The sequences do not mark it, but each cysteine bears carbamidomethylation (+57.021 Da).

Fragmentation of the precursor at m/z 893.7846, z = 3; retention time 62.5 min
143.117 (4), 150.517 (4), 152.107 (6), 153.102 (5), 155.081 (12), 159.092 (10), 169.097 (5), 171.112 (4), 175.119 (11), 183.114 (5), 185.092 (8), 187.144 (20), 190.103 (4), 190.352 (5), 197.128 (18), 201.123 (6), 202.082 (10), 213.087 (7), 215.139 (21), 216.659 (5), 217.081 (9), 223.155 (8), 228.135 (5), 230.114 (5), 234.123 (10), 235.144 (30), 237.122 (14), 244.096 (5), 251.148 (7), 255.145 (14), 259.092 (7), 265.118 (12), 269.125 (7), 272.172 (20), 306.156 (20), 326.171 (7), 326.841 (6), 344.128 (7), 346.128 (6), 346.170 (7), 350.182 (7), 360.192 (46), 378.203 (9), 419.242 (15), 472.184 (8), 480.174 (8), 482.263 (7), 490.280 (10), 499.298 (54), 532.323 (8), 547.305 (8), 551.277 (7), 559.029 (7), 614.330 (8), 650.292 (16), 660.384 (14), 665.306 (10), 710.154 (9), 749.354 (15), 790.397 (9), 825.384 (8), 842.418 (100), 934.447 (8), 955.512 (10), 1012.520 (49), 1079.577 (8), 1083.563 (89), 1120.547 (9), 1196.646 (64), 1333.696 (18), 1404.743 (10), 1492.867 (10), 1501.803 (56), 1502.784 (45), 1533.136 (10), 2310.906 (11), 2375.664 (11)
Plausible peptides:
  LTYVNSEEELPAHIAGIPMDQVPR (99%)
Molecular formula: C118H187N31O38S
Precursor mass error: -2.0 ppm
Share of listed intensity explained: 66%
Cleavages seen: 14 of 23
Protein's organism: Madurella mycetomatis
Precursor neutral mass: 2678.332 Da
What each peak is: 143.117 [int. GI-28], 169.097 [int. PA], 171.112 [int. GI], 175.119 [y1], 187.144 [a2], 197.128 [b2-18], 202.082 [int. NS], 215.139 [b2], 217.081 [int. SE], 223.155 [int. HI-28], 228.135 [int. QV], 237.122 [int. TY-28], 251.148 [int. HI], 255.145 [y2-17], 259.092 [int. EE], 265.118 [int. TY], 272.172 [y2], 306.156 [int. PAH], 344.128 [int. PMD], 360.192 [b3-18], 378.203 [b3], 419.242 [int. LPAH], 472.184 [int. PMDQ], 490.280 [int. PAHIA], 499.298 [y4], 614.330 [y5], 825.384 [y7-17], 842.418 [y7], 955.512 [y8], 1012.520 [y9], 1083.563 [y10], 1196.646 [y11], 1333.696 [y12], 1404.743 [y13], 1501.803 [y14]

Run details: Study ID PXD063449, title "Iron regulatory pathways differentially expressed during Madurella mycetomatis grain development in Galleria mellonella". In terms of species, the sample is from Madurella mycetomatis. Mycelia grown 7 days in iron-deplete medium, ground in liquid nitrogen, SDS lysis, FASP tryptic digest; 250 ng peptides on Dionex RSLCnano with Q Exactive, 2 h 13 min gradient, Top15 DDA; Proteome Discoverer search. The sample: strain: MM55; material: mycelia; treatment: iron limitation; time: 7 days; medium: iron-deplete yeast nitrogen base with glucose and glutamine, pH 6.5; extract: SDS lysate, FASP tryptic digest. Digestion was done with trypsin. Which instrument and fragmentation? Q Exactive and HCD.